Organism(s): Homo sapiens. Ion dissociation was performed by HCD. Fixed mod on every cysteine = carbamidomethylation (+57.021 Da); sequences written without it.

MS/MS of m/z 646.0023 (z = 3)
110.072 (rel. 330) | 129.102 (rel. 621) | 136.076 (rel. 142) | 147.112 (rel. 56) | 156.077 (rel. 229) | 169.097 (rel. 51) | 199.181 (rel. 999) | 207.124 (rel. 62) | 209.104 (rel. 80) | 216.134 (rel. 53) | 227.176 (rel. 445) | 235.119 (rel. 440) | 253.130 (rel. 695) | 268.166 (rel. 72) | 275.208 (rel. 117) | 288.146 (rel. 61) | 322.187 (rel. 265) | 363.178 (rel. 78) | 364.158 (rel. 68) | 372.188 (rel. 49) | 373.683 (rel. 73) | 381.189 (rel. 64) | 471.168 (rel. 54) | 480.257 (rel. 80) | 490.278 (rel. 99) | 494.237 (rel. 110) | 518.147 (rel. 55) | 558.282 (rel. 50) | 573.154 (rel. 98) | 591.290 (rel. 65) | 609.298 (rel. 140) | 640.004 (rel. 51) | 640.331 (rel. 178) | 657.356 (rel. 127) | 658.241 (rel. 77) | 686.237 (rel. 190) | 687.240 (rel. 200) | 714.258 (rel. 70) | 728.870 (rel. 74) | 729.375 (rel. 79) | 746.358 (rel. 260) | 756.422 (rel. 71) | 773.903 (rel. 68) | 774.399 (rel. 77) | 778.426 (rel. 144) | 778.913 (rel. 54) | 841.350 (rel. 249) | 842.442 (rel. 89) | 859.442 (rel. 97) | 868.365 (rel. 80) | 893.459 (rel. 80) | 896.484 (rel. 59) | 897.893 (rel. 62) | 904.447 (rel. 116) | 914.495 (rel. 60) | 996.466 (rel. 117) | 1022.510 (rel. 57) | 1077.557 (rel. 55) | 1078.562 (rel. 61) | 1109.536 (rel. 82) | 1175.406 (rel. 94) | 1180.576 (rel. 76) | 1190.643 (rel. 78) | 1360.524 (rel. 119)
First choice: KSSSPAVVASYLHEVQPH
Match confidence: 0.99
Matched intensity: 50% | Cleavages seen: 15 of 17 | Taxon: Homo sapiens | Neutral mass: 1934.985 Da | Stretches of unproven order: P5-A6
Marked peaks:
* 110.072 = imm H
* 136.076 = imm Y
* 156.077 = y1
* 216.134 = b2
* 235.119 = y2-H2O
* 253.130 = y2
* 268.166 = internal PAV
* 363.178 = y3-H2O
* 364.158 = y3-NH3
* 372.188 = b4-H2O
* 373.683 = y6(2+)
* 381.189 = y3
* 480.257 = y4
* 494.237 = internal HEVQ
* 558.282 = b6
* 591.290 = y5-H2O
* 609.298 = y5
* 640.004 = precursor-H2O(3+)
* 640.331 = y11(2+)
* 657.356 = b7
* 728.870 = b14(2+)
* 729.375 = b14(2+) 13C
* 746.358 = y6
* 756.422 = b8
* 773.903 = y14(2+)
* 774.399 = y14(2+) 13C
* 842.442 = b16(2+)
* 859.442 = y7
* 896.484 = b10-H2O
* 904.447 = y17(2+)
* 914.495 = b10
* 1022.510 = y8
* 1077.557 = b11
* 1078.562 = b11 13C
* 1109.536 = y9
* 1180.576 = y10
* 1190.643 = b12